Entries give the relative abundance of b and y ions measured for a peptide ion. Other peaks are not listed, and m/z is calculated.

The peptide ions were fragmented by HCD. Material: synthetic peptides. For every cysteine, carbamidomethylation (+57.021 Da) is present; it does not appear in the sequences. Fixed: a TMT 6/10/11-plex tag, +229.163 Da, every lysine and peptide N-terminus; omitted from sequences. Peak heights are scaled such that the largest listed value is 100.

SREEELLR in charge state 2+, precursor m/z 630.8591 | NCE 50
175.119 100 y1
288.203 7 y2
317.202 10 b1
366.198 15 b4++
401.287 12 y3
430.719 15 b5++
473.303 3 b2
487.261 1 b6++
530.330 9 y4
602.346 4 b3
659.372 6 y5
731.389 10 b4
788.415 7 y6
860.431 14 b5
973.515 2 b6

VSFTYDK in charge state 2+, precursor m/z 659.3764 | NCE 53
329.239 100 b1
376.276 73 y1
416.271 81 b2
491.303 12 y2
563.339 18 b3
654.366 6 y3
664.387 5 b4
755.414 4 y4

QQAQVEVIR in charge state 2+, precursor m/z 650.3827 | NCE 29
175.119 94 y1
288.203 10 y2
358.229 63 b1
387.271 65 y3
486.287 30 b2
516.314 10 y4
557.324 26 b3
615.382 12 y5
685.383 36 b4
743.441 11 y6
784.451 30 b5
814.478 33 y7
913.494 100 b6
942.537 66 y8
1012.562 63 b7
1125.646 61 b8